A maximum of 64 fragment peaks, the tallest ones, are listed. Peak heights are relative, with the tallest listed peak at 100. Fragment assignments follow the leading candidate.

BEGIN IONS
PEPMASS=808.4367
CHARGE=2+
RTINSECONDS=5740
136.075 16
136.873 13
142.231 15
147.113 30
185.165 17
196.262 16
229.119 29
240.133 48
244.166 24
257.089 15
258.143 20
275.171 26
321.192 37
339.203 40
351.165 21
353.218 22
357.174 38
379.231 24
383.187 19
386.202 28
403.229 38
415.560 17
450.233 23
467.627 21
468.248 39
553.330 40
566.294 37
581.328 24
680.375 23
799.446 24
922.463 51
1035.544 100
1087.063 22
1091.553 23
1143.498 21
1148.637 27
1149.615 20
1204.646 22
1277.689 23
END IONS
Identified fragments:
y1 +K	147.113
y2 +Q	275.171
y3 +Q	403.229
y4 +Y	566.294
y7 +NEL	922.463
y8 +L	1035.544
y9 +I	1148.637
y10 +E	1277.689
b2 +[Gln->pyro-Glu]-QK	240.133
b3 +V	339.203
b4 +E	468.248
b5 +I	581.328
y2-NH3	258.143
y3-NH3	386.202
b3-H2O	321.192
b4-H2O	450.233
parent-H2O++	799.446
int. VE	229.119
immonium Y	136.075
Assignment: [Gln->pyro-Glu]-QKVEILNELYQQK (firm, 99%)
Calculated mass: 1614.8617 Da; Precursor mass error: -1.8 ppm; Explained intensity: 60%

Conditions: The sample comes from Homo sapiens. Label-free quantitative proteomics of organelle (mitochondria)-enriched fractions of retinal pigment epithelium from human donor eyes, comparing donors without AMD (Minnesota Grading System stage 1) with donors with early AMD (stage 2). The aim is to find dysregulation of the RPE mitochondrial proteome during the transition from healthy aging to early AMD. Digestion: trypsin. The spectra were recorded on Orbitrap Fusion Lumos.